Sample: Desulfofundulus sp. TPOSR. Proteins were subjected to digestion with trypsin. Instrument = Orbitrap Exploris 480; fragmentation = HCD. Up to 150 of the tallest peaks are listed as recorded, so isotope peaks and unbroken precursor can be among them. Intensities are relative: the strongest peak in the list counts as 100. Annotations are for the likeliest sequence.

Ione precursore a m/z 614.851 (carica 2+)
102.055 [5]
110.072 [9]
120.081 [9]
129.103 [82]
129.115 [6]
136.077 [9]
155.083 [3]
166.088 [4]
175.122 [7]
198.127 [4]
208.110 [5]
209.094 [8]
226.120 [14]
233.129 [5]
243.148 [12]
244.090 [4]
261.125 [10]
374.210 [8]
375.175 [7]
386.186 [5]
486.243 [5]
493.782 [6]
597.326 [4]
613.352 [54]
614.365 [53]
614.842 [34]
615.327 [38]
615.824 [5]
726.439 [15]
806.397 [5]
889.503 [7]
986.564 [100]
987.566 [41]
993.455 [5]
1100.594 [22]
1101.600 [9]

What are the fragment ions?
175.122 is y1, 726.439 is y6, 889.503 is y7, 986.564 is y8, 493.782 is y8(2+), 1100.594 is y9, 243.148 is b2, 386.186 is y3-NH3, 226.120 is b2-NH3, 486.243 is b4-NH3, 233.129 is internal-PY-CO, 261.125 is internal-PY, 374.210 is internal-PYL, 129.115 is imm(R), 136.077 is imm(Y), 987.566 is y8 13C, 1101.600 is y9 13C

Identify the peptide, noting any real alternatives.
KNPYLPLPMR [high]

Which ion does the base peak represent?
The peak at m/z 986.564 is the ion y8, which here means the last 8 residues (PYLPLPMR), charge 1+.

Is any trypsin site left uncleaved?
Missed after K1; count 1.

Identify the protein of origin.
NAD(P)H-flavin reductase (SAMN02745219_00969, A0A1M6DM10, Desulfofundulus thermosubterraneus), residues 2 to 11.